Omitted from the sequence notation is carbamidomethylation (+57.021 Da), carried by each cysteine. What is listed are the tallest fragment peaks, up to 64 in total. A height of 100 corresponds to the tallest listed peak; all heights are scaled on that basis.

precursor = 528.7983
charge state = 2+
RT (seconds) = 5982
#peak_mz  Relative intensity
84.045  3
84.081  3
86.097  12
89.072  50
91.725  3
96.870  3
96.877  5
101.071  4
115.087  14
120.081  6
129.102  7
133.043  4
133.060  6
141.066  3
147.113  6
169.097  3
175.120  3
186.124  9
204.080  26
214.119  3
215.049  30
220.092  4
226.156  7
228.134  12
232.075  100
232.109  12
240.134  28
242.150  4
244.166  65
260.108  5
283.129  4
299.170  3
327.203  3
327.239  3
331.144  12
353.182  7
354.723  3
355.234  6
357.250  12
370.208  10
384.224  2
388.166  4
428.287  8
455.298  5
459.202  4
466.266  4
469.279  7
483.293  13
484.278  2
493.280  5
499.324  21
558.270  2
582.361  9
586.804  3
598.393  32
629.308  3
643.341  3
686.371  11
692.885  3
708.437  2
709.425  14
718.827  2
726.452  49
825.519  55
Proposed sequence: ACVQVAALPK, probability 99%
Modified residues: only the fixed ones
Calculated monoisotopic mass: 1055.5798 Da
Error: +2.2 ppm
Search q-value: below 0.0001
Observed mass: 1055.582 Da
Ions assigned: 84.045 -> imm Q-NH3 | 84.081 -> imm K-NH3 | 86.097 -> imm L/I | 101.071 -> imm Q | 129.102 -> y1-H2O | 133.043 -> imm C(cam) | 147.113 -> y1 | 204.080 -> a2 | 226.156 -> y2-H2O | 228.134 -> internal-VQ | 232.075 -> b2 | 232.109 -> internal-CV-CO | 242.150 -> internal-VAA | 244.166 -> y2 | 260.108 -> internal-CV | 299.170 -> internal-QVA | 327.203 -> internal-VQV | 331.144 -> b3 | 355.234 -> internal-VAAL | 357.250 -> y3 | 370.208 -> internal-QVAA | 388.166 -> internal-CVQ | 428.287 -> y4 | 459.202 -> b4 | 493.280 -> y9^2+ | 499.324 -> y5 | 558.270 -> b5 | 598.393 -> y6 | 629.308 -> b6 | 709.425 -> y7-NH3 | 726.452 -> y7 | 825.519 -> y8

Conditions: Conditions of this sample: organism: Synechococcus; treatment: cyanophage infection. The protein sample was treated with trypsin for digestion. Peptides were fragmented with HCD and the spectra were recorded on Q Exactive.